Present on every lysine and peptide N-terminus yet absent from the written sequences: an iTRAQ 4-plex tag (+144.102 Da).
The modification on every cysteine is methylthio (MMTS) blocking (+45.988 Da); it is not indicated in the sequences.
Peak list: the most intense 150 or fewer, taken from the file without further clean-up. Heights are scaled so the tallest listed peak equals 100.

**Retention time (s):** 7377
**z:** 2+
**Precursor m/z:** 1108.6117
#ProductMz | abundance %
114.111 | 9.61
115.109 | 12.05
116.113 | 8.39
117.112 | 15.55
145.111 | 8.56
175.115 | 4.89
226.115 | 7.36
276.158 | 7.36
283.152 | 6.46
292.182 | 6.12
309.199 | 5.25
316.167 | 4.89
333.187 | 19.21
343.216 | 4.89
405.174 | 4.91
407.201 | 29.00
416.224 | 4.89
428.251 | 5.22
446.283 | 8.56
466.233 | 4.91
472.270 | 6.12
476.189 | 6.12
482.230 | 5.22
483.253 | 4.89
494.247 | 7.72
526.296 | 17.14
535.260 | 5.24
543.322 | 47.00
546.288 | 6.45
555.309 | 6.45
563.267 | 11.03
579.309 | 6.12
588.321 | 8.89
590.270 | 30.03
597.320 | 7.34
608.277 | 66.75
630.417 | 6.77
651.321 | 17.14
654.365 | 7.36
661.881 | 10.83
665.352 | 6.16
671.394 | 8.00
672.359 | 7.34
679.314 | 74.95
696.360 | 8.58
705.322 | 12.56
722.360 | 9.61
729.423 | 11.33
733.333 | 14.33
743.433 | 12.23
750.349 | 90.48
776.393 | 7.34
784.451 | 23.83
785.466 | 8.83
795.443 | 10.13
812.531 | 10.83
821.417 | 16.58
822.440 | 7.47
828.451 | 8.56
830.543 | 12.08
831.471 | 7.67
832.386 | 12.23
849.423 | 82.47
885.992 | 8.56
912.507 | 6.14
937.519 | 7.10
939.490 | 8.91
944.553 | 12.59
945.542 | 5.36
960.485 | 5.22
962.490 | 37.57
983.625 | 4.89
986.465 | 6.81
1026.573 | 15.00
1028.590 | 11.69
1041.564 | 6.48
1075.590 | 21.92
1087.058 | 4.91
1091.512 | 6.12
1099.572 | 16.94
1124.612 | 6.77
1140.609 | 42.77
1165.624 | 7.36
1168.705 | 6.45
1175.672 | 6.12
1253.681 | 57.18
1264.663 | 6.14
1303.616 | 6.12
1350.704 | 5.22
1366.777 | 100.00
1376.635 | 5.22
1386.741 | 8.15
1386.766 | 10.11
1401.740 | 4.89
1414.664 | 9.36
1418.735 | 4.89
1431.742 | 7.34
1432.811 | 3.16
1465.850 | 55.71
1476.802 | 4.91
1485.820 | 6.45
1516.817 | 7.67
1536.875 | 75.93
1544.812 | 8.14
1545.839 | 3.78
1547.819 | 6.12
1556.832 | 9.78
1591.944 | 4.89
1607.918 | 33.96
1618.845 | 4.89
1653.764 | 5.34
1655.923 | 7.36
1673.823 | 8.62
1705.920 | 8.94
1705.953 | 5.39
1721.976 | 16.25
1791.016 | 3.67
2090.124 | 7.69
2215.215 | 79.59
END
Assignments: 1041.56 (y12); 630.42 (b3 +KVN); 830.54 (b5 +LS); 1175.67 (b8 +PTM(ox)); 1386.77 (b11 +GPG); 1485.82 (b12 +V); 743.43 (b12^2+); 1655.92 (b14 +AV); 885.99 (b15^2+ +D); 428.25 (y5-H2O); 812.53 (b5-H2O); 1591.94 (b14-CH4SO); 145.11 (whole tag); 114.11 (reporter ion); 115.11 (reporter ion); 116.11 (reporter ion); 117.11 (reporter ion)
Matches:
- KVNLSPTM(ox)GPGVAVDLSGLG 60%
- VKNLSPTM(ox)GPGVAVDLSGLG 30%

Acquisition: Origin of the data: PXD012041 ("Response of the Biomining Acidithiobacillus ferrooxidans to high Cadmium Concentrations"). Sample origin: Acidithiobacillus ferrooxidans ATCC 53993. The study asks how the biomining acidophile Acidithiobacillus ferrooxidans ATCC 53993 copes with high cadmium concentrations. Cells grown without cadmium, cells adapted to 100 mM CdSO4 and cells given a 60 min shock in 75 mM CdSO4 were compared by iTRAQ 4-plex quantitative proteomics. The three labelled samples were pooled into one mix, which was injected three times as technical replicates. Experimental condition: strain: ATCC 53993; material: cells; itraq mix: control (114), adapted to 100 mM CdSO4 (115), 60 min shock in 75 mM CdSO4 (116). Protein cleavage by trypsin. The instrument was TripleTOF 5600.